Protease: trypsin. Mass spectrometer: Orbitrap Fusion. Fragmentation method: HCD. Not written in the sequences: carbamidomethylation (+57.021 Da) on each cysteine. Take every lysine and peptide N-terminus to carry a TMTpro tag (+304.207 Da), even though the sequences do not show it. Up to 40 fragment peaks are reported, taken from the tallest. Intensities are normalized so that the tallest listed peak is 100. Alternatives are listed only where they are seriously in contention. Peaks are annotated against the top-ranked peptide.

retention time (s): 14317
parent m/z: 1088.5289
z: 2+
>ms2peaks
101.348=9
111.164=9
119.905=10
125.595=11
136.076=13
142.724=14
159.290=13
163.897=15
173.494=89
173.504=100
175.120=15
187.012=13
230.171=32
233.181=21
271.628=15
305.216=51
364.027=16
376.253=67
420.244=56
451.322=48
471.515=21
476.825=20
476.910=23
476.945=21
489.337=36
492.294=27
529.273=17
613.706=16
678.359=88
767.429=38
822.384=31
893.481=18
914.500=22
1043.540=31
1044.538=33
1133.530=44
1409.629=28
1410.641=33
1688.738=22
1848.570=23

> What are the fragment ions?
y1 +R 175.12
y4 +LGF 492.29
y6 +GE 678.36
y10 1133.53
y12 +FE 1409.63
b1 +A 376.25
b2 +L 489.34
b4 +YD 767.43
b5 +F 914.50
b6 +E 1043.54
Imm-Y 136.08
whole tag 305.22
b6 isotope 1044.54
y12 isotope 1410.64

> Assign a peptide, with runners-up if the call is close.
ALYDFEPENDGELGFR
ID confidence: 0.99